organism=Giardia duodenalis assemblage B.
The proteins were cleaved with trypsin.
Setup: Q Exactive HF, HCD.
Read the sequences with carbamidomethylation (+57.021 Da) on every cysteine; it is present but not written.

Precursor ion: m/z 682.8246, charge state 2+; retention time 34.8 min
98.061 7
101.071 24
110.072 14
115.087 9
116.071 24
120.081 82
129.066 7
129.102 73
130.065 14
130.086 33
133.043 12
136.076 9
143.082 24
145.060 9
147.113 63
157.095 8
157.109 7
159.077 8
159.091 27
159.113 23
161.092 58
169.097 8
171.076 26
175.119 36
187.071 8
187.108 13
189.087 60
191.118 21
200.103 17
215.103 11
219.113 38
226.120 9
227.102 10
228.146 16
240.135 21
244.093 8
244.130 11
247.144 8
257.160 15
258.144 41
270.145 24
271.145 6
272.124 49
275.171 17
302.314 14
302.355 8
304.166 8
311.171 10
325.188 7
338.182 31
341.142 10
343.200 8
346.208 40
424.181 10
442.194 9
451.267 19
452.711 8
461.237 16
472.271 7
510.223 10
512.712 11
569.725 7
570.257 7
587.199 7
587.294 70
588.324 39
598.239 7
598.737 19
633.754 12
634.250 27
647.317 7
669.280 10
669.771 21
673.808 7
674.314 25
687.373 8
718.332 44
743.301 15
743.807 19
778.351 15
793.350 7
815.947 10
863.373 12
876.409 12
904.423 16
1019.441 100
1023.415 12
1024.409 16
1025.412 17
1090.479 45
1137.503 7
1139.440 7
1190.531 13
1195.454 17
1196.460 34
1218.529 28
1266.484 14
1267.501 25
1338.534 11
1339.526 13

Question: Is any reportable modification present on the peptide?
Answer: Negative.

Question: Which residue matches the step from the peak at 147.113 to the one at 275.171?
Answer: The peaks are 128.058 apart, matching glutamine (Q) with residue mass 128.059.

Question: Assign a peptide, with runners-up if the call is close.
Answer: RAPFDMWDAQK (99%)

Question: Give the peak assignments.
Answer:
101.071	immonium Q
120.081	immonium F
129.102	y1-H2O
130.086	y1-NH3
147.113	y1
159.091	immonium W
228.146	b2
257.160	y2-H2O
258.144	y2-NH3
275.171	y2
346.208	y3
452.711	b7++
461.237	y4
472.271	b4
510.223	b8++
587.294	b5
647.317	y5
674.314	prec-NH3++
718.332	b6
778.351	y6
904.423	b7
1019.441	b8
1023.415	y8-NH3
1090.479	b9
1137.503	y9
1190.531	y10-H2O
1218.529	b10

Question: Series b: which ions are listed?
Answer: b2, b4, b5, b6, b7, b8, b9 and b10.